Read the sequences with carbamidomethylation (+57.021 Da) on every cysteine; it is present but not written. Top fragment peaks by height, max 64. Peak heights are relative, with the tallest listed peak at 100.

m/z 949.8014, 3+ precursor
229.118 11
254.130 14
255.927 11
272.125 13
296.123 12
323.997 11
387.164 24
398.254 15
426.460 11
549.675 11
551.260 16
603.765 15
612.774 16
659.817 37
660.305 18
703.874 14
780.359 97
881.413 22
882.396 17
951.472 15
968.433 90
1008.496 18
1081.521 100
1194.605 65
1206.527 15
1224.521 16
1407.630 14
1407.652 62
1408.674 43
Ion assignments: y9 = 1081.521, y6 = 780.359, y8 = 968.433, y10 = 1194.605, b12 = 1407.652, b3-NH3 = 387.164, y7 = 881.413, b4 = 551.260
Call: QFQFPFDPDTLAFVIISTPEMFEK
Assignment confidence: 90%
Cleavages seen: 7 of 23
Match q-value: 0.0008
From protein: Cyanocobalamin reductase (cyanide-eliminating) (NEMVEDRAFT_v1g110826, A7SAA7)
Position in protein: 14-37
Taxon: Nematostella vectensis
Measured neutral mass: 2846.382 Da
Order not fixed by the main ion series: Q1-F4, P5-A12, F13-V14, P19-K24

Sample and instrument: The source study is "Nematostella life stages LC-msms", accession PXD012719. Species: Nematostella vectensis. Protein cleavage by trypsin. Recorded on Q Exactive. Fragment m/z values are singly charged equivalents where a charge could be assigned, and as recorded otherwise.